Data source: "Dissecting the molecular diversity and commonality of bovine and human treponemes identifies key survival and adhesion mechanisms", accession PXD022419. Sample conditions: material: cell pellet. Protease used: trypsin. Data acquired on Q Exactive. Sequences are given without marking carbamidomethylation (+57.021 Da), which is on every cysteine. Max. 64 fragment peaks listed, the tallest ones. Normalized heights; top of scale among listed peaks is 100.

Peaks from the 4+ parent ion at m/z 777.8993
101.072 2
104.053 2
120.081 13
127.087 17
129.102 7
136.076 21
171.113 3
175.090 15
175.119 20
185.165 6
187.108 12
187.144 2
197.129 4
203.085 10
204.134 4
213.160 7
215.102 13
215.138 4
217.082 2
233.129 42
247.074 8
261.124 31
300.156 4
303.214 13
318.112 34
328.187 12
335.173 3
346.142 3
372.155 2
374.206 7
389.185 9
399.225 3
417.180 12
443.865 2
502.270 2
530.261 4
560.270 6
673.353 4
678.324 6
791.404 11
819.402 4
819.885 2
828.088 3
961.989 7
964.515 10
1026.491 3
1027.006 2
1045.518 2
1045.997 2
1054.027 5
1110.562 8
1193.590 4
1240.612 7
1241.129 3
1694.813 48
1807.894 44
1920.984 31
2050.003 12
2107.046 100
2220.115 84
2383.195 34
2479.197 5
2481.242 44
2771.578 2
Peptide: AMDVLVPYLGEIIGGSEREDNYAALEKR
Confidence: 0.99
Other contenders: none
Mass error: +2.7 ppm | Intensity explained: 82% | Bonds covered: 16 of 27 | Precursor neutral mass: 3107.568 Da
Peak labels:
ion	m/z
immonium M	104.053
immonium Y	136.076
int LG	171.113
a2	175.090
y1	175.119
int VL-CO	185.165
int DV-CO	187.108
int VP	197.129
b2	203.085
int VL	213.160
int DV	215.102
int SE	217.082
int PY-CO	233.129
int MD	247.074
int PY	261.124
int LGE	300.156
y2	303.214
b3	318.112
int DVL	328.187
int MDV	346.142
int PYL	374.206
a4	389.185
b4	417.180
a5	502.270
b5	530.261
int PYLGE	560.270
int PYLGEI	673.353
y14^2+	819.402
y8	964.515
y19-NH3^2+	1045.518
y19^2+	1054.027
y20^2+	1110.562
y22^2+	1240.612
y15	1694.813
y16	1807.894
y17	1920.984
y18	2050.003
y19	2107.046
y20	2220.115
y21	2383.195